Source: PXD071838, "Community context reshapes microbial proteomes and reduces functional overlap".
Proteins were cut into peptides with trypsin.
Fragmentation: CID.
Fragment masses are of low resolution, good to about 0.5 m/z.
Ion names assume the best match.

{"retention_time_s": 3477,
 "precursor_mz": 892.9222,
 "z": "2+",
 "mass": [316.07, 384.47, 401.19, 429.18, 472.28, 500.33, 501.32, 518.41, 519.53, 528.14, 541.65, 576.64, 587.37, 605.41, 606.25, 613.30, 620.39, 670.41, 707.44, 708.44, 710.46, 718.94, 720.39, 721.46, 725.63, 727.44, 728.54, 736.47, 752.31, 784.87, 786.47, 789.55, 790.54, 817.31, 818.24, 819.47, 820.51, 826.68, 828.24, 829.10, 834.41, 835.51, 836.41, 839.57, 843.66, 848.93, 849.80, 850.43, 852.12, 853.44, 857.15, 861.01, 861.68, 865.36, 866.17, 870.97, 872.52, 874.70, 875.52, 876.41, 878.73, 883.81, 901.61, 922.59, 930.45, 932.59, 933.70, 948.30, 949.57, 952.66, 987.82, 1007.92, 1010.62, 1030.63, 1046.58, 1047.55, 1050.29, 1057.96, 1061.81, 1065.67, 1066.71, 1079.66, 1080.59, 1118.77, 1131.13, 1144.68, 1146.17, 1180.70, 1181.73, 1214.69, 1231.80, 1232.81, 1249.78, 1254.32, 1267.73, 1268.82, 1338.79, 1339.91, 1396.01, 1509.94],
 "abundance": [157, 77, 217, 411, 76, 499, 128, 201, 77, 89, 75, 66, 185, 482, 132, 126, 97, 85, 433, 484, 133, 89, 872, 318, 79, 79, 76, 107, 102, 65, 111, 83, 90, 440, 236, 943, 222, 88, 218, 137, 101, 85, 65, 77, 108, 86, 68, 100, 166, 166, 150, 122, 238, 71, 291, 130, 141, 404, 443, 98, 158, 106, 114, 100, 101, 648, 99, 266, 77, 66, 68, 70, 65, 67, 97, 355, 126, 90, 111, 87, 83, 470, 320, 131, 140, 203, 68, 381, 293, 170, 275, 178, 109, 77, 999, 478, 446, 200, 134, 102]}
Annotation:
720.39  y7
819.47  y8 +V
932.59  y9 +I
1079.66  y10 +F
1180.70  y11 +T
1267.73  y12 +S
1338.79  y13 +A
853.44  b8
1065.67  b10 +IV
500.33  b5-H2O
949.57  b9-NH3
1047.55  b10-H2O
518.41  y5 or b5
587.37  b6-H2O or y6-H2O
605.41  y6 or b6
1249.78  b12-H2O or y12-H2O
721.46  y7 iso1
820.51  y8 iso1
933.70  y9 iso1
1080.59  y10 iso1
1181.73  y11 iso1
1268.82  y12 iso1
1339.91  y13 iso1
Proposed sequence: EM[Oxidation]GLASTFIVDSGAENK
Probability correct: 99%
Error: +0.0 ppm; Protein match: Leucyl aminopeptidase (Aminopeptidase T) (SAMN02745229_00281, A0A1M5QEV9); Organism: Butyrivibrio fibrisolvens; Measured neutral mass: 1783.830 Da; Residues the ladder does not order: E1-L4, D11-K17